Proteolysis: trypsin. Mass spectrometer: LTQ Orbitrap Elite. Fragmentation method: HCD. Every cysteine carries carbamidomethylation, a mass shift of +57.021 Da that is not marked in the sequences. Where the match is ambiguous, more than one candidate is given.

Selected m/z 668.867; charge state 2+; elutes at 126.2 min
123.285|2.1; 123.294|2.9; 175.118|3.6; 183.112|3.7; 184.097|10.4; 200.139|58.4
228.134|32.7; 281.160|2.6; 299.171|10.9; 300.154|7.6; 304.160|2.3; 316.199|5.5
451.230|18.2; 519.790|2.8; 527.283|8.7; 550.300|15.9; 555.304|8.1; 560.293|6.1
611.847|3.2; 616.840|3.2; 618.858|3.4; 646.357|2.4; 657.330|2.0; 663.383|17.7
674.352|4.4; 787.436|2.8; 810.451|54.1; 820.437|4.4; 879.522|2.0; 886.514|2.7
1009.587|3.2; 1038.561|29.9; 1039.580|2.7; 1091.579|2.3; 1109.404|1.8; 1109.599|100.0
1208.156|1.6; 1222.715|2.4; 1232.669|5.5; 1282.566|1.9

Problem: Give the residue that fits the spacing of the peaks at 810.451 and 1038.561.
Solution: Observed 228.110, residue mass 228.111, matched to lysine (K) with succinylation.

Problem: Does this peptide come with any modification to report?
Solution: Yes, this peptide has succinylation on K4.

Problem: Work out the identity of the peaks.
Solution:
  175.118 y(1)+
  200.139 a(2)+
  228.134 b(2)+
  281.160 b(3)-H2O+
  299.171 b(3)+
  300.154 AK[Succinyl] internal
  304.160 y(2)+
  451.230 y(3)+
  519.790 y(7)++
  527.283 b(4)+
  550.300 y(4)+
  555.304 y(8)++
  611.847 y(9)++
  646.357 y(5)-NH3+
  657.330 b(5)-NH3+
  663.383 y(5)+
  674.352 b(5)+
  787.436 b(6)+
  810.451 y(6)+
  1038.561 y(7)+
  1109.599 y(8)+

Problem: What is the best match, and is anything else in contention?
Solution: NIAK[Succinyl]FLVFER
Est. probability: 90%

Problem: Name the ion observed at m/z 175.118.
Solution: That's y(1)+ at m/z 175.118, in other words the last residue (R), charge 1+.

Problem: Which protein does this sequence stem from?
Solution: Mitochondrial phosphate carrier protein (MIR1, P23641), residues 184 to 193.

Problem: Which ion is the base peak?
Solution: m/z: 1109.599 | Ion: y(8)+ | Description: the last 8 residues (AKFLVFER), charge 1+